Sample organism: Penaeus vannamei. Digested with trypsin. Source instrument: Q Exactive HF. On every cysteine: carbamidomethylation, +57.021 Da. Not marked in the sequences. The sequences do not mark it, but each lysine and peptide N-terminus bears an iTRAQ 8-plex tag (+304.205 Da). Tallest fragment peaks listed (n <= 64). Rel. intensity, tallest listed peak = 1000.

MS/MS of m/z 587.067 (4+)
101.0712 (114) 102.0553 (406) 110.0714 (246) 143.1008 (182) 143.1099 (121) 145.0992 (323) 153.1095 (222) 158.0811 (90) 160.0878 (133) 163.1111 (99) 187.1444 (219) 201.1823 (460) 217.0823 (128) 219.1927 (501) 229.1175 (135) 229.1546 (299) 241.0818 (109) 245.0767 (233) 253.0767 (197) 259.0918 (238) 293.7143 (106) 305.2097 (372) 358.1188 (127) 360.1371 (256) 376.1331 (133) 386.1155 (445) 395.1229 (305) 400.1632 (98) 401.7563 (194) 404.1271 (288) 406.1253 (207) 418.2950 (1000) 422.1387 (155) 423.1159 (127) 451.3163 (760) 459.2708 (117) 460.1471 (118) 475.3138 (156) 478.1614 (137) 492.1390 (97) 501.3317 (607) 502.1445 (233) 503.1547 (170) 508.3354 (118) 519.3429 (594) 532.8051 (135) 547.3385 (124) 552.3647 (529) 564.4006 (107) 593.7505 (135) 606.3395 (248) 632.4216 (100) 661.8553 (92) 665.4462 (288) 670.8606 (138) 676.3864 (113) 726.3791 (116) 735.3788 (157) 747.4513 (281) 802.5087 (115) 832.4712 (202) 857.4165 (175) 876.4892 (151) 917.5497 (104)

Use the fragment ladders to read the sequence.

The 4+ precursor ion, m/z 587.067, has neutral mass 2344.239 Da.

y ladder (C-terminus first), start = water + proton (19.018):
y1 451.3163: +432.2985 = K(+304.21)
y2 552.3647: +101.0484 = T
y3 665.4462: +113.0815 = L/I
y4 802.5087: +137.0625 = H
Spacing between the final y ion and MH+: 1542.74 = a gap, not read here

From the N-terminus, the b series, with one proton (1.007) as its origin:
b1 418.2950: +417.2877 = L/I with the terminal +304.21
b2 519.3429: +101.0479 = T
b3 632.4216: +113.0787 = L/I
b4 747.4513: +115.0297 = D
b5 876.4892: +129.0379 = E

From b 876.4892, y 802.5087 and the neutral mass: 667.26 = a gap, not read here

From these steps alone: LTLDE{667.26}HLTK. I and L are not distinguished.

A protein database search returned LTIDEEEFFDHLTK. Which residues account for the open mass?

The gap of 667.26 is EEFFD, calculated 667.249.
Calculated mass 2344.241 Da; observed 2344.239 Da.

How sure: 99%
Labelled peaks: [(102.0553, "imm. E"), (110.0714, "imm. H"), (217.0823, "internal-DE-CO"), (229.1175, "internal-ID"), (241.0818, "internal-EE-H2O"), (245.0767, "internal-DE"), (259.0918, "internal-EE"), (305.2097, "tag ion"), (400.1632, "internal-FDH"), (401.7563, "y4++"), (418.2950, "b1+"), (451.3163, "y1+"), (459.2708, "y5++"), (501.3317, "b2-H2O+"), (519.3429, "b2+"), (532.8051, "y6++"), (552.3647, "y2+"), (606.3395, "y7++"), (632.4216, "b3+"), (661.8553, "y8-H2O++"), (665.4462, "y3+"), (670.8606, "y8++"), (726.3791, "y9-H2O++"), (735.3788, "y9++"), (747.4513, "b4+"), (802.5087, "y4+"), (857.4165, "y11++"), (876.4892, "b5+")]